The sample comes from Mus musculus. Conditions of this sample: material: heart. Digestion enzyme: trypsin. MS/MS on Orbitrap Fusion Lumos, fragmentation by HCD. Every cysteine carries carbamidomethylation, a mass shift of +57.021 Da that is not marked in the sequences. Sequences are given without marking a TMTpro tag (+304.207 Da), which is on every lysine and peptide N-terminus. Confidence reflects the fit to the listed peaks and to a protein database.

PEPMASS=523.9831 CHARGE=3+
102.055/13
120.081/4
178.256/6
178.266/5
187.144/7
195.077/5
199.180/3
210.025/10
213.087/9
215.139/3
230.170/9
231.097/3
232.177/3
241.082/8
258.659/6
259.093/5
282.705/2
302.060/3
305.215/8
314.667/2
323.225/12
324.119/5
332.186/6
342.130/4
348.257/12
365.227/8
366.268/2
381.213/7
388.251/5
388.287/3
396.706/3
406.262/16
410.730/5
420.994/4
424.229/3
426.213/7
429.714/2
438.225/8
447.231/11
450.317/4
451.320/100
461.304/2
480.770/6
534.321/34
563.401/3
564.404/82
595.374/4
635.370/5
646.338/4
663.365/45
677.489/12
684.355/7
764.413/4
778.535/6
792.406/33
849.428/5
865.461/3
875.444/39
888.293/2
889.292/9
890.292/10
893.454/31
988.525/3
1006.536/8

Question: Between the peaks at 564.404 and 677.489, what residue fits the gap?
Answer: Between the peaks lies a gap of 113.085, matching leucine or isoleucine (L/I), for which the residue mass is 113.084.

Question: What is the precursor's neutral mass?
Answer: M = (m/z − 1.00728) × 3 = 1568.927 Da.

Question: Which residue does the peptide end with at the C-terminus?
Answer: It is lysine (K).

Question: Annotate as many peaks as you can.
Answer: 451.320 (y1) | 564.404 (y2) | 282.705 (y2 2+) | 677.489 (y3) | 778.535 (y4) | 406.262 (b1) | 534.321 (b2) | 663.365 (b3) | 792.406 (b4) | 893.454 (b5) | 1006.536 (b6) | 646.338 (b3-NH3) | 875.444 (b5-H2O) | 988.525 (b6-H2O) | 635.370 (a3) | 764.413 (a4) | 865.461 (a5) | 187.144 (TL-CO internal) | 213.087 (ET-H2O internal) | 215.139 (TL internal) | 231.097 (ET internal) | 241.082 (EE-H2O internal) | 259.093 (EE internal) | 102.055 (imm. E) | 305.215 (intact tag)

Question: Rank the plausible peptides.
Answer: TQEETLLK (secure, 99%)

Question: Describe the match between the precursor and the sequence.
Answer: Theoretical m/z = 523.9830, thus error = +0.3 ppm.